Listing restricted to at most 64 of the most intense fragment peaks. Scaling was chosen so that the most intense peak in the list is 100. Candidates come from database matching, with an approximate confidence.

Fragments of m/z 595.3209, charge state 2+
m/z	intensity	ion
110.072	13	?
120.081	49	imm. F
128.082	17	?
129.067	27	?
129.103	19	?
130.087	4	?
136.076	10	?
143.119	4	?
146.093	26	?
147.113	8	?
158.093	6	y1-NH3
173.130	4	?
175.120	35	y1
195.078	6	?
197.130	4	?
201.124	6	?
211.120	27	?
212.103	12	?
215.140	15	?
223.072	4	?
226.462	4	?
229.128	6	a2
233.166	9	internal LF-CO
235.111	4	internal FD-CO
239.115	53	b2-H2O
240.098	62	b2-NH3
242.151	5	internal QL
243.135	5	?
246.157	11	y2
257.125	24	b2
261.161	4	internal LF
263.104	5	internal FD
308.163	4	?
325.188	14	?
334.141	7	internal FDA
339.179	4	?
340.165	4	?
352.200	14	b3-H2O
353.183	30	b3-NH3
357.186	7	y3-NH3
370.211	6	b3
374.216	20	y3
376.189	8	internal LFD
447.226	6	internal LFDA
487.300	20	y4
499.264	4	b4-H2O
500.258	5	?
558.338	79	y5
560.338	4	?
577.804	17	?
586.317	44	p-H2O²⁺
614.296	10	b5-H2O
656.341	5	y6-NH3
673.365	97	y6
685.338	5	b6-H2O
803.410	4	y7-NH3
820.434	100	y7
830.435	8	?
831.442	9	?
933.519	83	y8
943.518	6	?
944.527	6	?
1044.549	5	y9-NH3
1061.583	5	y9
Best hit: QQLFDALQAR [99%]
Elemental formula: C52H84N16O16; Theoretical neutral mass: 1188.6251 Da; Precursor error: +1.8 ppm; Explained intensity: 74%; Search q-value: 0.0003; Observed mass: 1188.627 Da; Residues whose order the peaks leave open: none

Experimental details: Peptides were generated by digestion with trypsin. Acquired with HCD fragmentation.